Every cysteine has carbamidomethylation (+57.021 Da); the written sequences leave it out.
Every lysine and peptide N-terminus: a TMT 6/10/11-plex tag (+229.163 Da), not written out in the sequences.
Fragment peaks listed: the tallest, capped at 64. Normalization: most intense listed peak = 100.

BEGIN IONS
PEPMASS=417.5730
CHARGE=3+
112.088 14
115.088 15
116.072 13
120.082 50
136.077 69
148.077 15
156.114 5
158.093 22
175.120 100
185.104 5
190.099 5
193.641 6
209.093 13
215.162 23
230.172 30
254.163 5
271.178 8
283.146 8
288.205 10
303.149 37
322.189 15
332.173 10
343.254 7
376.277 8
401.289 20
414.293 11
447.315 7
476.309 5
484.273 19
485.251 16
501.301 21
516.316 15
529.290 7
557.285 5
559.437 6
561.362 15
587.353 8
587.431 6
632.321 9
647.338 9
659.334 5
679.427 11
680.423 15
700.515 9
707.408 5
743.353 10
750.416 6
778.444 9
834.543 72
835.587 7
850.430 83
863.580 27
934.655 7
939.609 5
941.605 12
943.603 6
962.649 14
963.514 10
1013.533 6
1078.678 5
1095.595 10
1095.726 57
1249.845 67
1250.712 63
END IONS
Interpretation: RDYADLLR
Chance of being right: 0.99
Formula: C52[13C]4H92N15[15N]O16
Bonds covered: 7 of 7
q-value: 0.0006
Protein: GMP synthase [glutamine-hydrolyzing] (guaA, Q0KA43)
Protein's organism: Cupriavidus necator
Neutral mass: 1249.697 Da
Order taken from the database: none
Peak labels:
* 175.120 = y1 +R
* 288.205 = y2 +L
* 401.289 = y3 +L
* 516.316 = y4 +D
* 587.353 = y5 +A
* 750.416 = y6 +Y
* 193.641 = b1++ +R
* 501.301 = b2 +D
* 850.430 = b5 +YAD
* 963.514 = b6 +L
* 158.093 = y1-NH3
* 271.178 = y2-NH3
* 484.273 = b2-NH3
* 647.338 = b3-NH3
* 1250.712 = p
* 112.088 = imm(R-NH3)
* 136.077 = imm(Y)
* 230.172 = intact tag

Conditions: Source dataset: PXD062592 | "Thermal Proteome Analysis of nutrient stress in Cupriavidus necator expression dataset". Organism(s): Cupriavidus necator H16. Experimental condition: strain: H16; material: cells. The protease here was trypsin. The experiment used Q Exactive as its mass spectrometer. Where isotope peaks gave a fragment's charge, it was converted to its singly charged m/z.